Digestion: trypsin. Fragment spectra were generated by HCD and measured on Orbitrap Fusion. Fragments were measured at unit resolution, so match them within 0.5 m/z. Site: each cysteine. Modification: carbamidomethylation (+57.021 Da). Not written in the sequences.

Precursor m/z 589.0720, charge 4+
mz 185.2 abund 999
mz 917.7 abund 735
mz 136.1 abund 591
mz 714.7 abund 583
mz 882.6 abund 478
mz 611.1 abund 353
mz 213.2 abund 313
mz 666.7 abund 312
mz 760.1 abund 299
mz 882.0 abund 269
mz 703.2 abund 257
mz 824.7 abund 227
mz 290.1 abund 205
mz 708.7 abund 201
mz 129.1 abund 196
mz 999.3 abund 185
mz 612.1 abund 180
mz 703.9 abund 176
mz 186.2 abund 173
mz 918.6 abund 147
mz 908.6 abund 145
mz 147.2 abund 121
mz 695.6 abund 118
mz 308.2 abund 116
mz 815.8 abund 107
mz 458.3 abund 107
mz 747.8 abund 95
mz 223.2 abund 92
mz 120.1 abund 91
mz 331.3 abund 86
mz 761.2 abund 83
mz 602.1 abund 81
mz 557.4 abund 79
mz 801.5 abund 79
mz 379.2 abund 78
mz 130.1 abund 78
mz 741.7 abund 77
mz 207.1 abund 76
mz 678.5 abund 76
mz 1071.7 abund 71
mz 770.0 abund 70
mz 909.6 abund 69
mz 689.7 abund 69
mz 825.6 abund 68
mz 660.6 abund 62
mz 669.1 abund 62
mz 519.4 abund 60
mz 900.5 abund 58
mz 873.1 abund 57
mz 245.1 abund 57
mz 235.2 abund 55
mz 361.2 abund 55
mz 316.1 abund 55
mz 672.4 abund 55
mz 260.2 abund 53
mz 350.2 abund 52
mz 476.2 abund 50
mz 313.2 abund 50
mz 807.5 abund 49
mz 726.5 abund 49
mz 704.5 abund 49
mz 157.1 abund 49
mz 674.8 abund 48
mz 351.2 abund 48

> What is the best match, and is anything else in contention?
IVGSYADELGKPSKTETFVAIK
Chance of being right: 0.99

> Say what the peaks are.
147.2 y1 | 260.2 y2 | 331.3 y3 | 678.5 y6 | 807.5 y7 | 908.6 y8 | 611.1 y11^2 | 703.2 y13^2 | 760.1 y14^2 | 824.7 y15^2 | 882.0 y16^2 | 917.7 y17^2 | 999.3 y18^2 | 666.7 y18^3 | 695.6 y19^3 | 747.8 y21^3 | 213.2 b2 | 129.1 y1-H2O | 313.2 y3-H2O | 602.1 y11-H2O^2 | 185.2 a2 | 714.7 y20^3 or b14-H2O^2 | 120.1 immonium F | 136.1 immonium Y | 909.6 y8+i

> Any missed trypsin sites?
Number missed: 1, directly after K14.